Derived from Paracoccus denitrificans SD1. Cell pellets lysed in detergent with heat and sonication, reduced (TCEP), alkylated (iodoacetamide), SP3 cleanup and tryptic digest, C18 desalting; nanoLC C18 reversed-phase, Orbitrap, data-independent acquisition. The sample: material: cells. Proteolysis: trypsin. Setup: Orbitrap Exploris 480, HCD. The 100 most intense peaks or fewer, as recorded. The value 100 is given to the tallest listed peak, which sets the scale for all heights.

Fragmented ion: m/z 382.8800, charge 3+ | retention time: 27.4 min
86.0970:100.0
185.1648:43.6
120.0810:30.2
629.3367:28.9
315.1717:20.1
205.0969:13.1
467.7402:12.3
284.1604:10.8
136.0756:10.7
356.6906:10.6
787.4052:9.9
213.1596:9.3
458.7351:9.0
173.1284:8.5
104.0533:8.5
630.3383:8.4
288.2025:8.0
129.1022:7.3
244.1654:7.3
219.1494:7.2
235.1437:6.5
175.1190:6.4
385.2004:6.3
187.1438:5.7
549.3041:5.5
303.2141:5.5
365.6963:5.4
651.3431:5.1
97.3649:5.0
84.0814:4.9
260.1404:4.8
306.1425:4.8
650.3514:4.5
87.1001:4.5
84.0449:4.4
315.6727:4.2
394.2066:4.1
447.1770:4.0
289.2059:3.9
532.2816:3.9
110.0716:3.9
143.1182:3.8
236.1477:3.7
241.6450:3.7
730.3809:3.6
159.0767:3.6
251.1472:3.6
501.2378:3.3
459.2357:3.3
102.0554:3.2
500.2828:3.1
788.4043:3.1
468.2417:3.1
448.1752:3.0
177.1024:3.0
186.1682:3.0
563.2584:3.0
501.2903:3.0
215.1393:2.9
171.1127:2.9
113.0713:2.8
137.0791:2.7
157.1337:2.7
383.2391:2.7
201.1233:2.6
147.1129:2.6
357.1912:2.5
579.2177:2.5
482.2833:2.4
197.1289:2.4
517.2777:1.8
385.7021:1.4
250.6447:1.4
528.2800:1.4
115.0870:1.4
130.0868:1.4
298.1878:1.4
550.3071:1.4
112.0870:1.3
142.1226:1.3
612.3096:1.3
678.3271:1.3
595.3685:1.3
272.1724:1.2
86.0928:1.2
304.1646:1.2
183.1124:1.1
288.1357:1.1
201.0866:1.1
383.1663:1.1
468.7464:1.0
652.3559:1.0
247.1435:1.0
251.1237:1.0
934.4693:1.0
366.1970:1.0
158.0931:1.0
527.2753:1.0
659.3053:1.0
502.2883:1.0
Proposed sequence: LVFGTPNDRK, probability 99%
Mods: none | Calculated mass: 1145.6193 Da | Matched intensity: 67% | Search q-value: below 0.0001 | Source protein: Protein translocase subunit SecA (secA, A1B592) | Protein positions: 10-19 | Observed mass: 1145.618 Da
Peak assignments: immonium K-17 (84.0814), immonium L/I (86.0970), immonium L/I M+1 (87.1001), immonium R-17 (112.0870), immonium F (120.0810), y1-18 (129.1022), y1-17 (130.0868), y1 (147.1129), internal GT (159.0767), internal FG-28 (177.1024), a2 (185.1648), a2 M+1 (186.1682), internal FG (205.0969), b2 (213.1596), internal VF-28 (219.1494), internal VF (247.1435), internal FGT-18 (288.1357), y2 (303.2141), internal VFG (304.1646), internal FGT (306.1425), y5^2 (315.1717), y5^2 M+1 (315.6727), y6-18^2 (356.6906), y6-18^2 M+1 (357.1912), y6^2 (365.6963), y6^2 M+1 (366.1970), y7-18^2 (385.2004), y7-18^2 M+1 (385.7021), y7^2 (394.2066), y8-18^2 (458.7351), y8-18^2 M+1 (459.2357), y8^2 (467.7402), y8^2 M+1 (468.2417), y8^2 M+2 (468.7464), b5-18 (500.2828), y9^2 (517.2777), y4 (532.2816), y5-17 (612.3096), y5 (629.3367), y5 M+1 (630.3383), y6 (730.3809), y7 (787.4052), y7 M+1 (788.4043), y8 (934.4693)